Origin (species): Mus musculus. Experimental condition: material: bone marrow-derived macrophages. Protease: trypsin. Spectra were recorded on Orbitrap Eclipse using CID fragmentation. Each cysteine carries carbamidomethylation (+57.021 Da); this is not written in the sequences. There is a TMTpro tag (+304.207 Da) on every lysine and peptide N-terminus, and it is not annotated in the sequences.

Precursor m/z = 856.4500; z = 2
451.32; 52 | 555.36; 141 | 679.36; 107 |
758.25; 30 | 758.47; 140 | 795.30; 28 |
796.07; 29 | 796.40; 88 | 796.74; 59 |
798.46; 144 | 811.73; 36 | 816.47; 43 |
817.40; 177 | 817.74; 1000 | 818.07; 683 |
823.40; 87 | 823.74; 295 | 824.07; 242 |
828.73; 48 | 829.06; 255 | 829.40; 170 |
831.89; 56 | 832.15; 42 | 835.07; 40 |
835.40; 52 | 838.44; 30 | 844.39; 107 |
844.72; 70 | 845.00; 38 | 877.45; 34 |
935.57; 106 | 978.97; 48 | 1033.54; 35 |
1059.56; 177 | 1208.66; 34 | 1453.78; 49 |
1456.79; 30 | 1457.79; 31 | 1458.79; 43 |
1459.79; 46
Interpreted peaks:
- 555.36: y5
- 679.36: b4
- 877.45: b6
- 935.57: y9-H3PO4
- 1033.54: y9
- 1059.56: b8-H3PO4
- 1208.66: y12-H3PO4
First choice: TGSEPTLS[Phospho]PALVR
Estimated probability: 0.90
Runners-up: nothing close
Modified residues: phosphorylation on S8
Formula: C65[13C]7H124N17[15N]2O26P
Theoretical neutral mass: 1710.8878 Da
Error: -1.4 ppm
Protein's organism: Mus musculus
Stretches of unproven order: T1-E4, P5-T6, L7-S8, P9-R13